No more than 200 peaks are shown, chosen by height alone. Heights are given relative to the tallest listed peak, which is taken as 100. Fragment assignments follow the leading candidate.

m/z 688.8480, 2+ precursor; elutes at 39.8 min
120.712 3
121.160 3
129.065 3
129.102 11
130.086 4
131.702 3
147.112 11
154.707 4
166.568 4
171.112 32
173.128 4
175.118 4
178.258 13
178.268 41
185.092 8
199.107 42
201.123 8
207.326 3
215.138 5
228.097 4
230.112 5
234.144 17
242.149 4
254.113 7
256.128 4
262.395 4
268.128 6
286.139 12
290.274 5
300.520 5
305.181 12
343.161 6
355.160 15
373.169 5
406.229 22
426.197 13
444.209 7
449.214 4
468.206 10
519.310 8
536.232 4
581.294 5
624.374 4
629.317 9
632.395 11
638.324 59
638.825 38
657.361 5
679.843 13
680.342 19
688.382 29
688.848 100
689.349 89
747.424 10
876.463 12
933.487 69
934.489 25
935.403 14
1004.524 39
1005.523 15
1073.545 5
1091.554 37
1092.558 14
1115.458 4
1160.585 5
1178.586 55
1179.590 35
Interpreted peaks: 147.112 (y1) | 234.144 (y2) | 305.181 (y3) | 406.229 (y4) | 519.310 (y5) | 632.395 (y6) | 747.424 (y7) | 876.463 (y8) | 933.487 (y9) | 1004.524 (y10) | 1091.554 (y11) | 1178.586 (y12) | 638.324 (y13++) | 199.107 (b2) | 286.139 (b3) | 373.169 (b4) | 444.209 (b5) | 129.102 (y1-H2O) | 130.086 (y1-NH3) | 1073.545 (y11-H2O) | 1160.585 (y12-H2O) | 629.317 (y13-H2O++) | 268.128 (b3-H2O) | 355.160 (b4-H2O) | 426.197 (b5-H2O) | 171.112 (a2) | 679.843 (p-H2O++) | 688.848 (p++) | 129.065 (int(AG)) | 185.092 (int(PS)) | 215.138 (int(LT)) | 343.161 (int(PSSA)) | 638.825 (y13++ M+1) | 680.342 (p-H2O++ M+1) | 689.349 (p++ M+1) | 934.489 (y9 M+1) | 1005.523 (y10 M+1) | 1092.558 (y11 M+1) | 1179.590 (y12 M+1)
Sequence: TPSSAGEDLLTASK (very high, 99%)
Modified residues: none
Calculated monoisotopic mass: 1375.6831 Da
Error: -1.2 ppm
Protein match: Microtubule-associated protein (MAP2, A0A8I5R684)
Protein positions: 227-240
Measured neutral mass: 1375.681 Da

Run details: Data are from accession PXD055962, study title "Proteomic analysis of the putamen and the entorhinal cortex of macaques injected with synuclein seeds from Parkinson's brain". Enzymatic digestion was performed using trypsin. Recorded with HCD fragmentation (instrument: Orbitrap Fusion Lumos).